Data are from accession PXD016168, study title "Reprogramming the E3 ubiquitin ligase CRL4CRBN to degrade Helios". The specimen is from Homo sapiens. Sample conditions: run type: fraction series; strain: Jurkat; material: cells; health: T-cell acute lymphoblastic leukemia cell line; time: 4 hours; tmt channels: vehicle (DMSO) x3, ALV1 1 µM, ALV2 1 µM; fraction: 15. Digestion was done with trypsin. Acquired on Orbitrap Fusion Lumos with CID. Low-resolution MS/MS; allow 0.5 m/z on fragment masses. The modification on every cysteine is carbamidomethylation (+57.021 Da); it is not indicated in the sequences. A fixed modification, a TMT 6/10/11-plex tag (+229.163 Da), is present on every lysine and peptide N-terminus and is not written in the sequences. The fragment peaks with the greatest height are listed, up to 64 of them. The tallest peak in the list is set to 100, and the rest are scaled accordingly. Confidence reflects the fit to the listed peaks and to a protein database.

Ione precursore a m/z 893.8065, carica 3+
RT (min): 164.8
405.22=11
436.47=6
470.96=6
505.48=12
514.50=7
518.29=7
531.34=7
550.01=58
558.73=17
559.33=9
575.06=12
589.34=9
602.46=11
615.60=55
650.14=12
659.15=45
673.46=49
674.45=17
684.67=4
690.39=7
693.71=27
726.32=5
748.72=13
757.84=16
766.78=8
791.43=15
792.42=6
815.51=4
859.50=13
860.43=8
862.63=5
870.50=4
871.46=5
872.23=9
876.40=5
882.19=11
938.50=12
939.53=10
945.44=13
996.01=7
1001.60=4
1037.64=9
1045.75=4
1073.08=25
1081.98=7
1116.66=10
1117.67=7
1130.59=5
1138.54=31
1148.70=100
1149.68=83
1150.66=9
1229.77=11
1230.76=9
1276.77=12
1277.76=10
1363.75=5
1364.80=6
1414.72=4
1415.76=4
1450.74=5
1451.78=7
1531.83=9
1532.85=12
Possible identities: {"STIAAPTSSALSSQPIFTTAIDDR": "99%"}
Modifications: only the fixed ones | Chemical formula: C113[13C]4H192N29[15N]O41 | Mass error: +0.4 ppm | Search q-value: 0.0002 | Order not shown by the fragments: S1-I3, P6-S9, P15-I16, D22-R24
Identified fragments:
405.22=11 y3
436.47=6 unassigned
470.96=6 unassigned
505.48=12 unassigned
514.50=7 unassigned
518.29=7 y4
531.34=7 b3
550.01=58 unassigned
558.73=17 unassigned
559.33=9 unassigned
575.06=12 y10^2
589.34=9 y5
602.46=11 b4
615.60=55 b11^2
650.14=12 b12-H2O^2
659.15=45 b12^2
673.46=49 b5
674.45=17 b5+i
684.67=4 unassigned
690.39=7 y6
693.71=27 unassigned
726.32=5 unassigned
748.72=13 unassigned
757.84=16 unassigned
766.78=8 b14^2
791.43=15 y7
792.42=6 y7+i
815.51=4 unassigned
859.50=13 unassigned
860.43=8 unassigned
862.63=5 b16-H2O^2
870.50=4 unassigned
871.46=5 unassigned
872.23=9 unassigned
876.40=5 unassigned
882.19=11 unassigned
938.50=12 y8
939.53=10 unassigned
945.44=13 b17^2
996.01=7 unassigned
1001.60=4 unassigned
1037.64=9 unassigned
1045.75=4 b9
1073.08=25 unassigned
1081.98=7 unassigned
1116.66=10 b10
1117.67=7 b10+i
1130.59=5 y10-H2O
1138.54=31 b21^2
1148.70=100 y10
1149.68=83 y10+i
1150.66=9 unassigned
1229.77=11 b11
1230.76=9 b11+i
1276.77=12 y11
1277.76=10 y11+i
1363.75=5 y12
1364.80=6 unassigned
1414.72=4 unassigned
1415.76=4 unassigned
1450.74=5 y13
1451.78=7 unassigned
1531.83=9 b14
1532.85=12 unassigned